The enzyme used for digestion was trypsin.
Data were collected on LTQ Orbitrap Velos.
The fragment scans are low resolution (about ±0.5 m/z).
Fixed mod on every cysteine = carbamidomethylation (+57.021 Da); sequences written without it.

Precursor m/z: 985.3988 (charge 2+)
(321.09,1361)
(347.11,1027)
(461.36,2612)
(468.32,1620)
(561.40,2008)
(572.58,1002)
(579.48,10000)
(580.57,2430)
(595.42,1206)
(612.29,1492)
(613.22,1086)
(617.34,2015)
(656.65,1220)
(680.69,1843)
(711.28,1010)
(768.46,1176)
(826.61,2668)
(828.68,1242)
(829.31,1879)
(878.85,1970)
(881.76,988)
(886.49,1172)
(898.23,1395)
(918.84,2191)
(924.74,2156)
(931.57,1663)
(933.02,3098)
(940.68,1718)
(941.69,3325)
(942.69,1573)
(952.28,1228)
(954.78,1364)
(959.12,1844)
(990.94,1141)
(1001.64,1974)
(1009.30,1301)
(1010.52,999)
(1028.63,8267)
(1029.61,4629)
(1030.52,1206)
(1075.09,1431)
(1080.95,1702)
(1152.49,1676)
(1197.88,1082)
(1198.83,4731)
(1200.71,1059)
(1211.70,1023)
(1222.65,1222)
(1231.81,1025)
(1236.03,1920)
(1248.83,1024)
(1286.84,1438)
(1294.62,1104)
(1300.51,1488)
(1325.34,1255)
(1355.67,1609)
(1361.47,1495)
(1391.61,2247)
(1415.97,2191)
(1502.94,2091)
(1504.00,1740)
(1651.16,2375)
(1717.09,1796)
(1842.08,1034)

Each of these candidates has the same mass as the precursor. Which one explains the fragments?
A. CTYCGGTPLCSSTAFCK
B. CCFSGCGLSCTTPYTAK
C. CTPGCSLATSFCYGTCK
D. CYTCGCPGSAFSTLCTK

B. b and y ions with a match: 1 for A, 13 for B, 0 for C and 0 for D.

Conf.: 0.99
What each peak is:
mz,ion
321.09,b2+
468.32,b3+
579.48,y5+
580.57,y5+ M+1
612.29,b5+
680.69,y6+
829.31,b7+
941.69,y8+
1001.64,a9+
1028.63,y9+
1198.83,y11+
1391.61,b12+
1415.97,y13+
1502.94,y14+
1504.00,y14+ M+1